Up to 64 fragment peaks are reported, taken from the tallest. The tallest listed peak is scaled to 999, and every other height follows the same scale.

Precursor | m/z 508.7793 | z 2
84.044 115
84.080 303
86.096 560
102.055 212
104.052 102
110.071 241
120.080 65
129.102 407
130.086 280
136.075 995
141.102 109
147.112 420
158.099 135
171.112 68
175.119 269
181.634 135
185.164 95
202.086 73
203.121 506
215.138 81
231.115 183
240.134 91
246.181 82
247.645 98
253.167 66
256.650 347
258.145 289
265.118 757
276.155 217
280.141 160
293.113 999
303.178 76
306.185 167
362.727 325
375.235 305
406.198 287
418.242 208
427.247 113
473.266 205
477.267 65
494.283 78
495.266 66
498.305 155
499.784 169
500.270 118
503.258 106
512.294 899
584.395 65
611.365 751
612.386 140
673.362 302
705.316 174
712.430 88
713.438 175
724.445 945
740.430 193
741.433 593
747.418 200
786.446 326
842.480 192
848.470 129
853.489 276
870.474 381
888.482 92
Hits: {"YELVHTVR": 0.99}
PTMs: none; Mass error: -1.0 ppm; Backbone bonds with an ion: 6 of 7; Neutral mass: 1015.544 Da; Residues whose order the peaks leave open: T6-V7
Ions assigned: 175.119 [y1], 375.235 [y3], 512.294 [y4], 256.650 [y4^2+], 611.365 [y5], 306.185 [y5^2+], 724.445 [y6], 362.727 [y6^2+], 853.489 [y7], 427.247 [y7^2+], 293.113 [b2], 406.198 [b3], 494.283 [y4-18], 495.266 [y4-17], 247.645 [y4-18^2+], 418.242 [y7-18^2+], 265.118 [a2], 500.270 [precursor-17^2+], 84.044 [immonium E-18], 86.096 [immonium L/I], 102.055 [immonium E], 110.071 [immonium H], 136.075 [immonium Y]

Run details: Sample organism: Arabidopsis thaliana. Sample details: genotype: DCS3 overexpression (HA tag); treatment: immunoprecipitation bait DCS3 (HA tag). Peptides were produced with trypsin as the protease. Fragmentation by HCD; spectra measured on Orbitrap Fusion.